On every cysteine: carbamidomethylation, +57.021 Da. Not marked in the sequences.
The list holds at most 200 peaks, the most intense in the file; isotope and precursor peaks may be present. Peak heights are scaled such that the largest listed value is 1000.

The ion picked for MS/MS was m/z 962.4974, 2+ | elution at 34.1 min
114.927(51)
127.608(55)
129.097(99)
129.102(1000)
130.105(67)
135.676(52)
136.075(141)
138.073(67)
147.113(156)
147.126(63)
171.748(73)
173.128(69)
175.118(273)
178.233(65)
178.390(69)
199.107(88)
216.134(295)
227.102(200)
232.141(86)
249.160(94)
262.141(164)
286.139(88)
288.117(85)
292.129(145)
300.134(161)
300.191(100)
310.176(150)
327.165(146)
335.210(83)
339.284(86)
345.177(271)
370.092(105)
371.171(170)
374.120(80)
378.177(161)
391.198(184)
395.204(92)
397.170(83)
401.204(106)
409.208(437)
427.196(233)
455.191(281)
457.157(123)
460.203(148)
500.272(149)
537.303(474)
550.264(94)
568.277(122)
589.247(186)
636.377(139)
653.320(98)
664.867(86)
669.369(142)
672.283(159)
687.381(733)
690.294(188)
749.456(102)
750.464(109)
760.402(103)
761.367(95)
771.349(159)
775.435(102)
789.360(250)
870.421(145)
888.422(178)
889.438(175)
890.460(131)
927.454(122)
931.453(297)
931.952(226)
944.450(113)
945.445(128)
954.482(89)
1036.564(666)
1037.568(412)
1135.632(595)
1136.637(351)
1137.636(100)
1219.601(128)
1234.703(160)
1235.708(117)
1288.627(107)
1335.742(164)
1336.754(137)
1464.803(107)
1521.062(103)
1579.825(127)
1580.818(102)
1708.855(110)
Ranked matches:
- SKEDETVVGTELVKFDK: 99%
Precursor error: -1.8 ppm; Intensity explained: 58%; Bond coverage: 14 of 16; Measured neutral mass: 1922.980 Da
Marked peaks: 129.102 y1-H2O | 1036.564 y9 | 1135.632 y10 | 537.303 y4 | 409.208 y3 | 1037.568 y9 isotope | 1136.637 y10 isotope | 216.134 b2 | 345.177 b3 | 789.360 b7 | 690.294 b6 | 589.247 b5 | 391.198 y3-H2O | 888.422 b8 | 889.438 b16^2 | 1335.742 y12 | 262.141 y2 | 1234.703 y11 | 672.283 b6-H2O | 771.349 b7-H2O | 147.113 y1 | 460.203 b4 | 327.165 b3-H2O | 870.421 b8-H2O | 636.377 y5 | 1336.754 y12 isotope | 945.445 b9 | 1579.825 y14 | 1235.708 y11 isotope | 1708.855 y15 | 1464.803 y13 | 1288.627 b12 | 401.204 internal-GTEL | 1580.818 y14 isotope | 749.456 y6 | 300.191 internal-TVV | 1137.636 y10 2nd isotope | 761.367 a7 | 199.107 b2-NH3 | 288.117 internal-GTE | 374.120 internal-EDE | 130.105 y1-H2O isotope

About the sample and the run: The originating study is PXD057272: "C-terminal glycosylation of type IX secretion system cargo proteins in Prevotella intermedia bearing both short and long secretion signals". The sample material stems from Prevotella intermedia ATCC 25611 = DSM 20706. Recorded for this sample: strain: ATCC 25611; medium: brain-heart infusion and tryptic soy broth with hemin, vitamin K and cysteine; time: 24 h growth. Protease: trypsin. Instrument | Orbitrap Fusion Lumos.